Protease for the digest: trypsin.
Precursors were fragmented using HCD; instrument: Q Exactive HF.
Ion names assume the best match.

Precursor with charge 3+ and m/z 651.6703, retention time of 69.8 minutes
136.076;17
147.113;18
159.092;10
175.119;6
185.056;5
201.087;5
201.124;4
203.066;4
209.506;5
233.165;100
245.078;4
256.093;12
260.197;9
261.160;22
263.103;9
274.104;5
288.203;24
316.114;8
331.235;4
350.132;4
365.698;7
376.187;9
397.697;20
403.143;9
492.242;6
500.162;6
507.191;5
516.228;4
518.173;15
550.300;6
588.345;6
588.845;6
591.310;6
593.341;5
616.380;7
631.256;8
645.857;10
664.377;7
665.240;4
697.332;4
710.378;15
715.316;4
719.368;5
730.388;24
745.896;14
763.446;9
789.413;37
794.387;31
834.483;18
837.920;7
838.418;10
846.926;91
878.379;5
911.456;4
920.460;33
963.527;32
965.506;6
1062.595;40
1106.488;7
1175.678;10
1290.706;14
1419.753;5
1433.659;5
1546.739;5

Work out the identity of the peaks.
y1 = 147.113, DS-H2O internal = 185.056, AE internal = 201.087, DS internal = 203.066, a2 = 233.165, ED internal = 245.078, DSA-H2O internal = 256.093, y2 = 260.197, b2 = 261.160, FD internal = 263.103, DSA internal = 274.104, AED internal = 316.114, y3 = 331.235, FDS internal = 350.132, b3 = 376.187, DSAE internal = 403.143, y10^2 = 588.345, y10^2 13C = 588.845, y5 = 616.380, y11^2 = 645.857, y12^2 = 710.378, y13^2 = 745.896, y6 = 763.446, y14^2 = 789.413, y7 = 834.483, y15-H2O^2 = 837.920, y15-H2O^2 13C = 838.418, y15^2 = 846.926, y16-H2O^2 = 911.456, y16^2 = 920.460, y8 = 963.527, y9 = 1062.595, y10 = 1175.678, y11 = 1290.706, y12 = 1419.753

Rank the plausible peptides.
1. LFDSAEDIVEAFREALK 0.99